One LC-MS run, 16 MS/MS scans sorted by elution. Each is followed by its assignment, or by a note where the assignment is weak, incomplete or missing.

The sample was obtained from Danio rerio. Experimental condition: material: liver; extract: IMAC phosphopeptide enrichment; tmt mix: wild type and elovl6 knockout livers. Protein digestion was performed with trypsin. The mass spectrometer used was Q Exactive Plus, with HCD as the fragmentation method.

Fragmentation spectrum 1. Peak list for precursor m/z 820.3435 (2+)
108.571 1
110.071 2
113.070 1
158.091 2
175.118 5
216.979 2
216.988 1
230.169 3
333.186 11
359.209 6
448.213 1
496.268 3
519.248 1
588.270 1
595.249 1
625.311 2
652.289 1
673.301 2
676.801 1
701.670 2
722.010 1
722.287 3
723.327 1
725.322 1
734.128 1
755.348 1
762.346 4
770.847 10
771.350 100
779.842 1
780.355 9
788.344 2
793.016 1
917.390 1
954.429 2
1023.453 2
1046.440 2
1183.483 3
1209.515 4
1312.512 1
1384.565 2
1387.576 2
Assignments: 771.350: precursor-H3PO4^2, 333.186: y3, 359.209: b1, 175.118: y1, 1209.515: b9-H3PO4, 496.268: b2, 1183.483: y11-H3PO4, 230.169: tag ion, 625.311: b3, 788.344: y8-H3PO4, 954.429: b6, 158.091: y1-NH3, 1023.453: b7-H3PO4, 1046.440: y10-H3PO4, 110.071: Imm-H, 917.390: y9-H3PO4, 588.270: y6-H3PO4, 519.248: y5, 448.213: y4
Leading candidate: [TMT6plex]-EHEEAES[Phospho]ADASR
How sure: high, 99%

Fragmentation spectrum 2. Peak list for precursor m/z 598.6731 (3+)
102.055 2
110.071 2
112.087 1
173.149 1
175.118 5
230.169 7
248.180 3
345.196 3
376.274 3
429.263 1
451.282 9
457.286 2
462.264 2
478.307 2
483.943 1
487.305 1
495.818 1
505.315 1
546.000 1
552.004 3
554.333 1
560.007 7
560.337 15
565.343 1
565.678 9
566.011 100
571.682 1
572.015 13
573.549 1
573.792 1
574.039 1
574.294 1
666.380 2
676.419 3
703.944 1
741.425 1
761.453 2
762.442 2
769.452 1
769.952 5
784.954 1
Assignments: 566.011: precursor-H3PO4^3, 230.169: tag ion, 175.118: y1, 676.419: y10-H3PO4^2, 345.196: b1, 761.453: b10-H3PO4^2, 478.307: b4^2, 462.264: y4, 741.425: y7-H3PO4, 112.087: Imm-R-NH3, 483.943: y10^3
Leading candidate: [TMT6plex]-DK[TMT6plex]PRPLS[Phospho]SISR
How sure: medium, 75%
Close rivals: [TMT6plex]-DK[TMT6plex]PRPLSS[Phospho]ISR - very low, 10%; [TMT6plex]-DK[TMT6plex]PRPLSSIS[Phospho]R - very low, 5%
Too few site-determining ions to place the modification firmly.

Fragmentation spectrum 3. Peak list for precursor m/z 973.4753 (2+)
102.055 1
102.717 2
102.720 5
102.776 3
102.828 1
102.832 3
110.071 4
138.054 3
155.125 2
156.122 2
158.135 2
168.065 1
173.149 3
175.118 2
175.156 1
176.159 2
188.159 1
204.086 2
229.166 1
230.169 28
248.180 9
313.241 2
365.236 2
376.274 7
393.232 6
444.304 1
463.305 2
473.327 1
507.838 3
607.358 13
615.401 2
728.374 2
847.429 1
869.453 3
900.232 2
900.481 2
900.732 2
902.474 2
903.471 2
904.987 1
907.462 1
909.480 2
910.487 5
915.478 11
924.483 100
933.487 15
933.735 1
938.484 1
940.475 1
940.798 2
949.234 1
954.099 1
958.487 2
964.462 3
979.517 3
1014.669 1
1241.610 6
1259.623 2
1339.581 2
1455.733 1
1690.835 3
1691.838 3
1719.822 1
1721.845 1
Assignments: 924.483: precursor-H3PO4^2, 230.169: tag ion, 607.358: y4, 376.274: y1, 393.232: b1, 1241.610: b8-H3PO4, 910.487: b5, 964.462: precursor-H2O^2, 979.517: b6-H3PO4, 869.453: y6, 728.374: y11-H3PO4^2, 365.236: a1, 463.305: y2, 1339.581: b8, 1455.733: y11-H3PO4
Leading candidate: [TMT6plex]-YPTRYS[Phospho]FDGSSK[TMT6plex]
How sure: high, 98%

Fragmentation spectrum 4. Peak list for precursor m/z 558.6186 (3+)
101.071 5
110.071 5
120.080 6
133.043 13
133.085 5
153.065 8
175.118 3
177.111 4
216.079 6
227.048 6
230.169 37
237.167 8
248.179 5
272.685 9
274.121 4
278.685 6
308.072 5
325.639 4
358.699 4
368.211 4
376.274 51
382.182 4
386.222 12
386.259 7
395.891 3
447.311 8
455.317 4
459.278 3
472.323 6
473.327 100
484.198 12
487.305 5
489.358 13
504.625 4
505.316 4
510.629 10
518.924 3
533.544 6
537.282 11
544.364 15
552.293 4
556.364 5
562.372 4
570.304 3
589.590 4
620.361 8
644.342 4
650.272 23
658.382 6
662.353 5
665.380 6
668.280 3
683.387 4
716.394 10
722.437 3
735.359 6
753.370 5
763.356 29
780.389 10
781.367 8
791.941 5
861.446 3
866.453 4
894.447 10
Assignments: 473.327: y2, 376.274: y1, 230.169: tag ion, 763.356: b5-H2O, 650.272: b4-H2O, 133.043: Imm-C(cam), 386.222: b2-H3PO4, 484.198: b2, 537.282: precursor-CH4SO^3, 716.394: y4-CH4SO, 894.447: b6, 780.389: y4, 620.361: y3, 237.167: y2^2, 781.367: b5, 308.072: internal C[Carbamidomethyl]M[Oxidation], 753.370: a5, 556.364: y3-CH4SO, 455.317: y2-H2O, 274.121: internal IC[Carbamidomethyl], 866.453: a6, 683.387: b5-H3PO4, 382.182: y4-NH3^2, 668.280: b4, 570.304: b4-H3PO4
Leading candidate: [TMT6plex]-SS[Phospho]PSIIC[Carbamidomethyl]M[Oxidation]PK[TMT6plex]
How sure: fairly high, 90%
Close rivals: [TMT6plex]-S[Phospho]SPSIIC[Carbamidomethyl]M[Oxidation]PK[TMT6plex] - very low, 10%
Too few site-determining ions to place the modification firmly.

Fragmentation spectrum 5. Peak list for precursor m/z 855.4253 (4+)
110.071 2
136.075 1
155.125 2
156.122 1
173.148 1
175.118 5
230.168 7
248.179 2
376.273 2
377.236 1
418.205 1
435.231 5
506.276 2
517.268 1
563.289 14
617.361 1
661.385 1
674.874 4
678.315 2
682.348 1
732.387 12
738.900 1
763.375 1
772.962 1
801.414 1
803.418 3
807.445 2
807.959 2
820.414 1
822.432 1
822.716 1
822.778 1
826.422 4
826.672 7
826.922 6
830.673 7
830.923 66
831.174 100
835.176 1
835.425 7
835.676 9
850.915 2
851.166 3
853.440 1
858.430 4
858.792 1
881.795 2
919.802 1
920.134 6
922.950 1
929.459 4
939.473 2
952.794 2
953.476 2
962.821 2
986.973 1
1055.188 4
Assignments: 831.174: precursor-H3PO4^4 M+1, 830.923: precursor-H3PO4^4, 563.289: y5, 732.387: b8^2, 230.168: tag ion, 175.118: y1, 435.231: y3, 858.430: b10^2, 674.874: b7^2, 929.459: y15-H3PO4^2, 803.418: y13-H3PO4^2, 851.166: precursor-NH3^4, 110.071: Imm-H, 506.276: b2, 850.915: precursor-H2O^4, 952.794: b18^3, 678.315: y6, 418.205: y3-NH3, 986.973: y16-H3PO4^2, 738.900: y12-H3PO4^2, 617.361: b6^2, 922.950: b11^2, 763.375: b4, 377.236: b1, 136.075: Imm-Y
Leading candidate: [TMT6plex]-FEQELK[TMT6plex]DDHDEVSS[Phospho]VK[TMT6plex]SDGAPYR
How sure: very low, 35%
Close rivals: [TMT6plex]-FEQELK[TMT6plex]DDHDEVS[Phospho]SVK[TMT6plex]SDGAPYR - very low, 30%; [TMT6plex]-FEQELK[TMT6plex]DDHDEVSSVK[TMT6plex]S[Phospho]DGAPYR - very low, 30%
Too few site-determining ions to place the modification firmly.

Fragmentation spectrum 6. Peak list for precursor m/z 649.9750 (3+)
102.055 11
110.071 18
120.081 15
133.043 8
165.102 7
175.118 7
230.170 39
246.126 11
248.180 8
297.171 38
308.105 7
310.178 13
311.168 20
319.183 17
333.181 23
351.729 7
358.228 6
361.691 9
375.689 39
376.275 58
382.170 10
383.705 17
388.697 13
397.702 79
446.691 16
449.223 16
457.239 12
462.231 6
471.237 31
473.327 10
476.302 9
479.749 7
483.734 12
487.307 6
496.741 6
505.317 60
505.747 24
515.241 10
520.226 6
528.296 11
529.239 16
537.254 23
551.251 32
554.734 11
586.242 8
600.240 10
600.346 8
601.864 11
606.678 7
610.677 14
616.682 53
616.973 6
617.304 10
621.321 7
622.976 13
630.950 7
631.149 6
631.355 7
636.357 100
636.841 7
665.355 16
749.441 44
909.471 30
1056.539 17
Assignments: 636.357: y3, 397.702: b5-H3PO4^2, 505.317: y2, 376.275: y1, 749.441: y4, 230.170: tag ion, 551.251: b7-H3PO4^2, 471.237: b6-H3PO4^2, 909.471: y5, 333.181: b4-H3PO4^2, 110.071: Imm-H, 1056.539: y6, 665.355: b4-H3PO4, 446.691: b5^2, 120.081: Imm-F, 102.055: Imm-E, 528.296: b3-H3PO4, 600.240: b7^2, 382.170: b4^2, 133.043: Imm-C(cam), 308.105: internal FC[Carbamidomethyl], 487.307: y2-H2O, 520.226: b6^2, 358.228: b1
Leading candidate: [TMT6plex]-QT[Phospho]SHEFC[Carbamidomethyl]IMEK[TMT6plex]
How sure: low, 55%
Close rivals: [TMT6plex]-QTS[Phospho]HEFC[Carbamidomethyl]IMEK[TMT6plex] - low, 40%
Too few site-determining ions to place the modification firmly.

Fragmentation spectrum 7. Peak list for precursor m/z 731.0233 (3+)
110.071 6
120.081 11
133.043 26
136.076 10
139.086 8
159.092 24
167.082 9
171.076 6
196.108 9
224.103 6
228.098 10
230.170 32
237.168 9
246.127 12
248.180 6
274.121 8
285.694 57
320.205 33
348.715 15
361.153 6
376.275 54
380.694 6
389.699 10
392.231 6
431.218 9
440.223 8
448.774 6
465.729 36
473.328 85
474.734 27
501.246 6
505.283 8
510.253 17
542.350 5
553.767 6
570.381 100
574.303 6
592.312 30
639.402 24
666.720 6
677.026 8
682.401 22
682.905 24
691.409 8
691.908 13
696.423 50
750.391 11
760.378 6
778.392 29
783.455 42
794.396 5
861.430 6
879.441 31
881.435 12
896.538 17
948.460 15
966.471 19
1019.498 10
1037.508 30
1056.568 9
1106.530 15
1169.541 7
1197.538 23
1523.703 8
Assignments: 570.381: y3, 473.328: y2, 285.694: y3^2, 376.275: y1, 696.423: y5-H3PO4, 783.455: y6-H3PO4, 320.205: y4-H3PO4^2, 230.170: tag ion, 879.441: b6, 592.312: b4, 1037.508: b8, 778.392: b5, 133.043: Imm-C(cam), 639.402: y4-H3PO4, 159.092: Imm-W, 1197.538: b9, 966.471: b7, 896.538: y7-H3PO4, 348.715: y5-H3PO4^2, 948.460: b7-H2O, 246.127: internal C[Carbamidomethyl]L-CO, 881.435: y6, 1019.498: b8-H2O, 237.168: y2^2, 1056.568: y8-H3PO4, 505.283: b3, 1523.703: b13-H3PO4, 274.121: internal C[Carbamidomethyl]L, 1169.541: a9, 861.430: b6-H2O, 760.378: b5-H2O, 574.303: b4-H2O, 392.231: y6-H3PO4^2, 361.153: internal C[Carbamidomethyl]LS, 448.774: y7-H3PO4^2, 794.396: y5
Leading candidate: [TMT6plex]-SSTSWTSAC[Carbamidomethyl]LSGS[Phospho]PPK[TMT6plex]
How sure: high, 99%

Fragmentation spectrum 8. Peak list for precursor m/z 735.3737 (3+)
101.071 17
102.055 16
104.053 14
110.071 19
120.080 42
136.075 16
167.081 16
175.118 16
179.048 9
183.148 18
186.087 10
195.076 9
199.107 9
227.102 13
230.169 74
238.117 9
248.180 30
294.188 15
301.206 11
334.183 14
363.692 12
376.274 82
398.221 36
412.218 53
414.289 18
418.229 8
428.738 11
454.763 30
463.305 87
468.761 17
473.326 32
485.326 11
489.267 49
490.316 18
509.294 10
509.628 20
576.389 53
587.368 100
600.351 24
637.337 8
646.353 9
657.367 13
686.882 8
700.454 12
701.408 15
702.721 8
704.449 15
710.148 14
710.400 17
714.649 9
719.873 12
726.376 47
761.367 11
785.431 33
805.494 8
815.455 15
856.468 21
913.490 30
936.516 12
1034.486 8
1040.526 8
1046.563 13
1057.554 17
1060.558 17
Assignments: 463.305: y2, 376.274: y1, 230.169: tag ion, 576.389: y3, 120.080: Imm-F, 785.431: b6, 913.490: b8, 600.351: b4, 856.468: b7, 414.289: b2, 1060.558: b9, 101.071: Imm-Q, 704.449: y4, 657.367: b5, 1046.563: y8-H3PO4, 301.206: b1, 485.326: b3, 805.494: y5
Leading candidate: [TMT6plex]-AIADGQAGFGS[Phospho]DTQLSK[TMT6plex]
How sure: fairly high, 95%

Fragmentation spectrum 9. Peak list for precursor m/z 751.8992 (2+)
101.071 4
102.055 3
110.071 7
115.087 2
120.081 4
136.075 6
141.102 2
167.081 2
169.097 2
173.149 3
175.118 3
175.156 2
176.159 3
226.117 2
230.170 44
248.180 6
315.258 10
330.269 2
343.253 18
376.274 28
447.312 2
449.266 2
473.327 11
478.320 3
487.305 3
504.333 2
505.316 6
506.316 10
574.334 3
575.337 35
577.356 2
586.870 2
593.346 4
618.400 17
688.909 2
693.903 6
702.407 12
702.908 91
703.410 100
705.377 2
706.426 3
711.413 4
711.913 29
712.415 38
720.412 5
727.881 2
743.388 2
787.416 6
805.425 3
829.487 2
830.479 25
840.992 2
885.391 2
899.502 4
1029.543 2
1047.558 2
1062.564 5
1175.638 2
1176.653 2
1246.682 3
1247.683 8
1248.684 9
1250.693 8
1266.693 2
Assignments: 703.410: precursor-H3PO4^2 M+1, 702.908: precursor-H3PO4^2, 230.170: tag ion, 575.337: b3-H3PO4, 376.274: y1, 830.479: y5, 343.253: b1, 618.400: y3, 506.316: b2, 315.258: a1, 787.416: b5-H3PO4, 136.075: Imm-Y, 505.316: y2, 1062.564: y7-H3PO4, 899.502: y6-H3PO4, 487.305: y2-H2O, 102.055: Imm-E, 478.320: a2, 1029.543: b7-H3PO4, 885.391: b5, 743.388: precursor-NH3^2
Leading candidate: [TMT6plex]-LYS[Phospho]PDLEK[TMT6plex]
How sure: high, 99%

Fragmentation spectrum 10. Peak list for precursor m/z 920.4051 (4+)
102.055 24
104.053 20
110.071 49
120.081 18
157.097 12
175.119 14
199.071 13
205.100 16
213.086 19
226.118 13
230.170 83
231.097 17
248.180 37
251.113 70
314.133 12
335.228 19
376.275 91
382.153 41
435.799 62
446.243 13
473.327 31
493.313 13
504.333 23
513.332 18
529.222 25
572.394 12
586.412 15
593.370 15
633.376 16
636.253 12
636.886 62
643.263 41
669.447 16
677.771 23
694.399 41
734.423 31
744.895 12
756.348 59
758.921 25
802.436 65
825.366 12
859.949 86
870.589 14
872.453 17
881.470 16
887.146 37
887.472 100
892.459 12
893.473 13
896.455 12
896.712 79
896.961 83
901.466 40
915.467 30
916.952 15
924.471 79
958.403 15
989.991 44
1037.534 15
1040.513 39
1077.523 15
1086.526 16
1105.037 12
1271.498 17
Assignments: 376.275: y1, 859.949: y11^2, 230.170: tag ion, 924.471: y12^2, 251.113: b2, 802.436: y10^2, 636.886: y7^2, 435.799: y3^2, 756.348: b6, 110.071: Imm-H, 989.991: y13^2, 694.399: y8^2, 382.153: b3, 643.263: b5, 1040.513: y14^2, 915.467: y12-H2O^2, 758.921: y9^2, 529.222: b4, 102.055: Imm-E, 104.053: Imm-M, 213.086: internal ET-H2O, 513.332: y2, 120.081: Imm-F, 231.097: internal ET, 1271.498: b11-H3PO4, 958.403: b8, 593.370: y6^2, 870.589: y3, 493.313: y4^2, 1105.037: y15^2, 636.253: b11-H3PO4^2, 825.366: b7-H2O
Leading candidate: [Acetyl]-AHMFNISDDS[Phospho]ETETMEDSEDSSLDK[TMT6plex]HK[TMT6plex]
How sure: fairly high, 85%
Close rivals: [Acetyl]-AHMFNIS[Phospho]DDSETETMEDSEDSSLDK[TMT6plex]HK[TMT6plex] - very low, 10%
Too few site-determining ions to place the modification firmly.

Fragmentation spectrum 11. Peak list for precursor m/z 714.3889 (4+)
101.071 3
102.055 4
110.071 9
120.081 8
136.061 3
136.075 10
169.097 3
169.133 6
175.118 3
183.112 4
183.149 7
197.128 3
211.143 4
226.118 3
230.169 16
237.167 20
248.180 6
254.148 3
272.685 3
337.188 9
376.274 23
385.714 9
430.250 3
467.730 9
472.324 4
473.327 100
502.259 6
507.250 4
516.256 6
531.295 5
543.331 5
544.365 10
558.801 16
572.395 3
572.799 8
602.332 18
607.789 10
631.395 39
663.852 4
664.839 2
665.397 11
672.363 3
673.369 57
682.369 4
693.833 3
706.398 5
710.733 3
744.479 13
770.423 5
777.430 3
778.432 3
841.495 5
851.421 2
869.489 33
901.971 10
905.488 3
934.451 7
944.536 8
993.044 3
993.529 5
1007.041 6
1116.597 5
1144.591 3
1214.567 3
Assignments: 473.327: y2, 673.369: b5, 631.395: y4, 869.489: b7, 376.274: y1, 237.167: y2^2, 602.332: b4, 230.169: tag ion, 744.479: y5, 901.971: b16-H3PO4^2, 544.365: y3, 944.536: y16-H3PO4^2, 183.149: internal PI-CO, 169.133: internal PV-CO, 1007.041: b18-H3PO4^2, 993.529: y16^2, 531.295: b3, 770.423: b6, 841.495: a7, 102.055: Imm-E, 211.143: internal PI, 226.118: internal PQ, 101.071: Imm-Q, 197.128: internal PV, 272.685: y3^2, 169.097: internal AP, 430.250: b2
Leading candidate: [TMT6plex]-EATAAPVPPQRPASMS[Phospho]PIISAPK[TMT6plex]
How sure: medium, 75%
Close rivals: [TMT6plex]-EATAAPVPPQRPAS[Phospho]MSPIISAPK[TMT6plex] - very low, 20%
Too few site-determining ions to place the modification firmly.

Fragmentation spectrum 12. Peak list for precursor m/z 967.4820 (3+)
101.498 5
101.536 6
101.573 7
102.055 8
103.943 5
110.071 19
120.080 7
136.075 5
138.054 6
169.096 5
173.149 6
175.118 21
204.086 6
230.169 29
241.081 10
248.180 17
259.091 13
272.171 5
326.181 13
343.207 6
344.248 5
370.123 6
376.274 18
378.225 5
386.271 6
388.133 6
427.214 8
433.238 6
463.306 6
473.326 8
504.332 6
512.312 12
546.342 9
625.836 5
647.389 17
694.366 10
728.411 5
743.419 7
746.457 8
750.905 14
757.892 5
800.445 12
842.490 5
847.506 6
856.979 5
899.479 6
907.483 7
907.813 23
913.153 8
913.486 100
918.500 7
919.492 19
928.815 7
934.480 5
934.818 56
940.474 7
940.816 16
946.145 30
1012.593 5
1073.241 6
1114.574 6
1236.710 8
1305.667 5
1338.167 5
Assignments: 934.818: precursor-H3PO4^3, 946.145: precursor-CH4SO^3, 230.169: tag ion, 175.118: y1, 326.181: y3-NH3, 512.312: b3-H3PO4, 427.214: b5^2, 1236.710: y12-CH4SO, 120.080: Imm-F, 743.419: y7, 343.207: y3, 386.271: b1, 378.225: b5-H3PO4^2, 842.490: y8
Leading candidate: [TMT6plex]-RGS[Phospho]SRPQFTNC[Carbamidomethyl]PTM[Oxidation]IVMVGLPAR
How sure: low, 55%
Close rivals: [TMT6plex]-RGSS[Phospho]RPQFTNC[Carbamidomethyl]PTM[Oxidation]IVMVGLPAR - very low, 35%
Too few site-determining ions to place the modification firmly.

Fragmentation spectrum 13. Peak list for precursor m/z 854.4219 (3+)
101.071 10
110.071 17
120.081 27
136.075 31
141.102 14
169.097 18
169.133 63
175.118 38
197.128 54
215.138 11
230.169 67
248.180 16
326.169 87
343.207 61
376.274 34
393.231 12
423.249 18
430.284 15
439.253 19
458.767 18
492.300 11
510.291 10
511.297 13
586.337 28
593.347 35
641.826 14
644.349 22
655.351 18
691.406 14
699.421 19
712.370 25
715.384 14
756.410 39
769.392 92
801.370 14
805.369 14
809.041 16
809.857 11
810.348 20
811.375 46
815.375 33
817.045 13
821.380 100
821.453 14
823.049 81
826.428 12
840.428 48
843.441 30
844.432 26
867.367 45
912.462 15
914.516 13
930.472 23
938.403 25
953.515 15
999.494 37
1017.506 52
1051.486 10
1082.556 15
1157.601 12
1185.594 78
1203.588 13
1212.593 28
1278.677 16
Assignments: 769.392: y9-H3PO4, 326.169: internal PVE, 1185.594: b9, 230.169: tag ion, 169.133: internal PV-CO, 343.207: y3, 197.128: internal PV, 1017.506: b7, 840.428: y10-H3PO4, 867.367: y9, 756.410: b4, 175.118: y1, 999.494: b7-H2O, 593.347: b3, 136.075: Imm-Y, 843.441: b5, 712.370: y8-H3PO4, 938.403: y10, 930.472: b6, 810.348: y8, 439.253: internal PVEL, 169.097: internal PA, 655.351: y7-H3PO4, 1278.677: y14-H3PO4, 1082.556: y12-H3PO4, 953.515: y11-H3PO4, 912.462: b6-H2O, 430.284: b2, 141.102: internal PA-CO, 511.297: y5-H3PO4, 1157.601: a9, 510.291: internal PVELA, 1051.486: y11
Leading candidate: [TMT6plex]-SLYYSSSPAPVELAGGGSVS[Phospho]PAR
How sure: high, 98%

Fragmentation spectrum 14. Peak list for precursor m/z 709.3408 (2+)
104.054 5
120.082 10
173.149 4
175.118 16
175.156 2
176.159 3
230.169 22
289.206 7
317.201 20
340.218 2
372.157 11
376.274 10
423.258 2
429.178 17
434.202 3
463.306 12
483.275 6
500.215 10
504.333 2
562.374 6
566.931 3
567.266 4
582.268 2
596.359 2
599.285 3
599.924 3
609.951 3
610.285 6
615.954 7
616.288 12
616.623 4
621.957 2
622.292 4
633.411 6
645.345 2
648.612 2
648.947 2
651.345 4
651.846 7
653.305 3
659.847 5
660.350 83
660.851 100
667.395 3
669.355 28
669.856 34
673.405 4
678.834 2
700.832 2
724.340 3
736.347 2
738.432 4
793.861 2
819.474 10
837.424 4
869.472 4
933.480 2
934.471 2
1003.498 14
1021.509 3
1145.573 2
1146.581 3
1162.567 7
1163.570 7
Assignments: 660.851: precursor-H3PO4^2 M+1, 660.350: precursor-H3PO4^2, 230.169: tag ion, 317.201: b1, 175.118: y1, 1003.498: y9-H3PO4, 120.082: Imm-F, 289.206: a1, 483.275: b3-H3PO4, 104.054: Imm-M, 738.432: b6-H3PO4, 837.424: y7, 869.472: b7-H3PO4, 667.395: b5-H3PO4, 434.202: y3-NH3, 653.305: y5, 724.340: y6, 1146.581: b9-H3PO4 M+1, 582.268: y4, 1145.573: b9-H3PO4, 596.359: b4-H3PO4
Leading candidate: [TMT6plex]-SPS[Phospho]LAAMFER
How sure: fairly high, 85%
Close rivals: [TMT6plex]-S[Phospho]PSLAAMFER - very low, 15%
Too few site-determining ions to place the modification firmly.

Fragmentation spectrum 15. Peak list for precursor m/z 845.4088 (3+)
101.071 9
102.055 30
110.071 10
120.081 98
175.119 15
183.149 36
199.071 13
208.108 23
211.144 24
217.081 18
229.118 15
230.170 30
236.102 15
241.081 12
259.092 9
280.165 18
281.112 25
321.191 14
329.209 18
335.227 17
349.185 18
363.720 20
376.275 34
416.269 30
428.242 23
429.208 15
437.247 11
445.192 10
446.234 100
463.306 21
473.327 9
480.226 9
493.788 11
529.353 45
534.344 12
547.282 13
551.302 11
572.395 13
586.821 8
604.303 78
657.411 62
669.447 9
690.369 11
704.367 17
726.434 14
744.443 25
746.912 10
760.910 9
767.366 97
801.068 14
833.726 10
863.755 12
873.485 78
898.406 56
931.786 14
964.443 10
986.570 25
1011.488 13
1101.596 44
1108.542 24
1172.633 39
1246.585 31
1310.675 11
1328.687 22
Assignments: 446.234: y4, 767.366: y7, 873.485: b6, 604.303: y6, 657.411: b4, 898.406: y8, 529.353: b3, 1101.596: b8, 1172.633: b9, 183.149: internal PL-CO, 230.170: tag ion, 416.269: b2, 102.055: Imm-E, 986.570: b7, 744.443: b5, 211.144: internal PL, 1108.542: y10, 1328.687: b11-H3PO4, 349.185: y3, 217.081: internal SE, 229.118: internal ID, 429.208: y4-NH3, 175.119: y1, 726.434: b5-H2O, 1011.488: y9, 199.071: internal SE-H2O, 547.282: y5, 445.192: internal SEID, 101.071: Imm-Q
Leading candidate: [TMT6plex]-SVLQSEIDASS[Phospho]PLMYGTPSSR
How sure: fairly high, 95%
Close rivals: [TMT6plex]-SVLQSEIDAS[Phospho]SPLMYGTPSSR - very low, 5%
Too few site-determining ions to place the modification firmly.

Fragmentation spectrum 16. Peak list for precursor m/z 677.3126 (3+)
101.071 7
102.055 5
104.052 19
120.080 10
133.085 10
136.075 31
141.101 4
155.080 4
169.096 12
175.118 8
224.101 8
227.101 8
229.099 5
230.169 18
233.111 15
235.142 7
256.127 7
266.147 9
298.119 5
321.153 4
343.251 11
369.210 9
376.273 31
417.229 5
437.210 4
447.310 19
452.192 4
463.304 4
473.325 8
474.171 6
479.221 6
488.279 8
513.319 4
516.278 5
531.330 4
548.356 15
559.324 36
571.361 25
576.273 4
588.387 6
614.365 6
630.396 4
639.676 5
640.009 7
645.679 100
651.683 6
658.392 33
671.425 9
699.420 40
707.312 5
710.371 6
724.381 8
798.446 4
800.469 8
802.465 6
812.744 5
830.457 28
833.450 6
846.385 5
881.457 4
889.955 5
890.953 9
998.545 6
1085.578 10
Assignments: 699.420: b4, 136.075: Imm-Y, 830.457: b5, 571.361: b3, 104.052: Imm-M, 230.169: tag ion, 233.111: y2, 343.251: b1, 1085.578: b8, 671.425: a4, 101.071: Imm-Q, 256.127: internal PAS, 802.465: a5, 998.545: b7
Leading candidate: [TMT6plex]-ILDQMPASPGS[Phospho]PMYVD
How sure: medium, 75%
Close rivals: [TMT6plex]-ILDQMPASPGSPMY[Phospho]VD - very low, 10%
Too few site-determining ions to place the modification firmly.